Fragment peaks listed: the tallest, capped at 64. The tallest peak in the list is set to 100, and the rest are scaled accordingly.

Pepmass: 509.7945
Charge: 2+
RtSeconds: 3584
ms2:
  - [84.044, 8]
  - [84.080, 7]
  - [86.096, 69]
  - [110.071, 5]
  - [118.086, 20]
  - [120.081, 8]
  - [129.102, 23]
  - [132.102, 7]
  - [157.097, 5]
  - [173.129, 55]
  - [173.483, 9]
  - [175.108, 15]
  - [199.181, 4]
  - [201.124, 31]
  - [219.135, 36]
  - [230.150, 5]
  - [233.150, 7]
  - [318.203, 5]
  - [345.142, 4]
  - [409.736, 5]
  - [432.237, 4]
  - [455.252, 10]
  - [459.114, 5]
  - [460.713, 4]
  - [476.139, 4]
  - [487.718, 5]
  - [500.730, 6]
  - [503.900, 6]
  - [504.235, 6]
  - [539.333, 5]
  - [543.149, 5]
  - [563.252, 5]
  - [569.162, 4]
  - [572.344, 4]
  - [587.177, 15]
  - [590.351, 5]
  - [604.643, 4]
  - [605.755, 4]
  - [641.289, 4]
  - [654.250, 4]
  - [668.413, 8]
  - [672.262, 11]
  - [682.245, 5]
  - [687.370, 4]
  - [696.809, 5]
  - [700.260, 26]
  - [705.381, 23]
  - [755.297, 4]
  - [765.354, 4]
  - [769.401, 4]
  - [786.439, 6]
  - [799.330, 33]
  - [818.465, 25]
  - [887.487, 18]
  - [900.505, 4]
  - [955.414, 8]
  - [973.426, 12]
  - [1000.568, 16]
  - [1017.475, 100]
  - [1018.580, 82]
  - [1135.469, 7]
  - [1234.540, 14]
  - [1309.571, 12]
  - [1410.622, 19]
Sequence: TVLDQTKTL (0.99)
Modifications: none
Calculated monoisotopic mass: 1017.5706 Da
Precursor mass error: +3.7 ppm
Bonds covered: 5 of 8
Protein: Talin-2 (TLN2, Q9Y4G6)
Residues: 1762-1770
Residues whose order the peaks leave open: T1-V2, Q5-K7
Marked peaks: 1018.580 = precursor, 86.096 = imm(L/I), 173.129 = a2, 201.124 = b2, 818.465 = y7, 705.381 = y6, 887.487 = b8, 84.044 = imm(Q-NH3), 132.102 = y1, 233.150 = y2, 84.080 = imm(K-NH3), 786.439 = b7, 409.736 = y7^2, 590.351 = y5, 687.370 = y6-H2O, 900.505 = y8-NH3, 345.142 = internal-DQT, 572.344 = y5-H2O

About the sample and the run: The sample was sourced from Homo sapiens. Experimental condition: run type: fraction series; strain: SK-N-MC expressing HLA-A*02:01; material: cells; health: Ewing sarcoma; treatment: untreated; extract: HLA class I peptides (bb7.2 immunoprecipitation); fraction: 9. Measurement was carried out with no protease digestion. The measurements were made on Orbitrap Fusion.